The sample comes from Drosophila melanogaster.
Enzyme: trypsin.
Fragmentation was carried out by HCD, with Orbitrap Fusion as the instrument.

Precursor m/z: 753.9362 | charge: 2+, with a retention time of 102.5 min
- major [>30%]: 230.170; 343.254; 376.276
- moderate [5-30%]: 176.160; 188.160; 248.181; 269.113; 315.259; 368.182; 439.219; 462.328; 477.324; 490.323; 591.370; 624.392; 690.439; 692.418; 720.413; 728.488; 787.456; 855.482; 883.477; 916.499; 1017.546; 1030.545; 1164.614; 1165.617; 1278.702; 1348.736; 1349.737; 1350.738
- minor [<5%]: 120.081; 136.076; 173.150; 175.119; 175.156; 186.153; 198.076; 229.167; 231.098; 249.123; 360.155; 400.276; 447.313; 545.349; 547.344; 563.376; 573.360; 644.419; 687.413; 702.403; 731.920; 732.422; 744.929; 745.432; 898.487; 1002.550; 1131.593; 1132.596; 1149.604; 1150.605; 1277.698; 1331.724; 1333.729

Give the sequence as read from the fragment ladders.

From precursor m/z 753.9362 and charge 2+, the neutral mass comes to 1505.858 Da.

Reading from the C-terminal end, the y series starts at water plus a proton (19.018):
y1 376.276: +357.258 = K(+229.16)
y2 477.324: +101.048 = T
y3 624.392: +147.068 = F
y4 787.456: +163.064 = Y
y5 916.499: +129.043 = E
y6 1017.546: +101.047 = T
y7 1164.614: +147.068 = F
Between the last y ion and the whole peptide (MH+): 342.25 = L/I with the terminal +229.16

b ladder, starting at 1.007 for a proton, read from the N-terminus:
b1 343.254: +342.247 = L/I with the terminal +229.16
b2 490.323: +147.069 = F
b3 591.370: +101.047 = T
b4 720.413: +129.043 = E
b5 883.477: +163.064 = Y
b6 1030.545: +147.068 = F
b7 1131.593: +101.048 = T
Subtract the last b ion from the whole peptide (MH+, less water): 357.26 = K(+229.16)

Matched peptide: (+229.16)-LFTEYFTK(+229.16). Calculated mass: 1505.854 Da. Note that the steps do not separate L from I.

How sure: confident
Annotation: cleaved tag 230.170 | b(1) 343.254 | y(1) 376.276 | b(4) 720.413 | a(1) 315.259 | b(2) 490.323 | y(2) 477.324 | y(3) 624.392 | y(4) 787.456 | b(5) 883.477 | y(7) iso1 1165.617 | y(7) 1164.614 | b(3) 591.370 | y(6) 1017.546 | y(5) 916.499 | b(6) 1030.545 | a(2) 462.328 | a(4) 692.418 | a(5) 855.482 | imm. F 120.081 | p-H2O(2+) iso1 745.432 | a(6) 1002.550 | b(7) iso1 1132.596 | a(3) 563.376 | b(7) 1131.593 | b(4)-H2O 702.403 | b(3)-H2O 573.360 | p-H2O(2+) 744.929 | imm. Y 136.076 | y(5)-H2O 898.487 | int(FT) 249.123 | int(TE) 231.098